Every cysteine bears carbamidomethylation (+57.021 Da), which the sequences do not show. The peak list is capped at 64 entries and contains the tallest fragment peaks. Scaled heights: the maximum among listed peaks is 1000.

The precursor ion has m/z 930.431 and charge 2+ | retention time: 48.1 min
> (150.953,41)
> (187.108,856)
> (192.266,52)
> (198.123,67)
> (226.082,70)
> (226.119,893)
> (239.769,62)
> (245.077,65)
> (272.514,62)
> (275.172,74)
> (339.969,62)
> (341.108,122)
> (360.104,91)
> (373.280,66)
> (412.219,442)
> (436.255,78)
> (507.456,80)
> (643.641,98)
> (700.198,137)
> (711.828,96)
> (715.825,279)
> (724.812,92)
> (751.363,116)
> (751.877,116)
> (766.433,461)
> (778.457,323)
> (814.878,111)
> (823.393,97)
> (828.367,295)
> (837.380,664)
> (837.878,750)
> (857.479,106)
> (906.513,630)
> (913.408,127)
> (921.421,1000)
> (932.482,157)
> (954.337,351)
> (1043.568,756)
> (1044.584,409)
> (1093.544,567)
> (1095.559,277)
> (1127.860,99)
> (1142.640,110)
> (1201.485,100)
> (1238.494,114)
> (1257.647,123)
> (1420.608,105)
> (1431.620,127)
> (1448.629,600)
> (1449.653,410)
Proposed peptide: ENDEDDVHQRPLPQPA (high)
Matched intensity: 70% | Source protein: Lymphocyte cytosolic protein 2 (LCP2, Q13094) | Position in protein: 318-333 | Neutral mass: 1858.847 Da | Residues the ladder does not order: E1-D3, E4-D5, P11-L12, P13-Q14, P15-A16
Annotated peaks: p-H2O²⁺ = 921.421, internal-PQ = 226.119, y2 = 187.108, y9 = 1043.568, b14²⁺ isotope = 837.878, b14²⁺ = 837.380, y8 = 906.513, b12 = 1448.629, y4 = 412.219, b8 = 954.337, y7 = 778.457, b14-H2O²⁺ = 828.367, b12-H2O²⁺ = 715.825, b6-H2O = 700.198, b12-NH3 = 1431.620, y11 = 1257.647, b3-H2O = 341.108, y13²⁺ = 751.363, b10 = 1238.494, y10 = 1142.640, b12²⁺ = 724.812, internal-DED = 360.104, internal-PLPQ = 436.255, b2-H2O = 226.082, internal-PQ-CO = 198.123, internal-DE = 245.077

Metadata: This one is from Homo sapiens. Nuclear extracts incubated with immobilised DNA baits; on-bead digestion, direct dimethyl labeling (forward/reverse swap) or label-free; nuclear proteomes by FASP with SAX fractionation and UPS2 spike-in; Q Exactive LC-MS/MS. MS/MS fragmentation: HCD.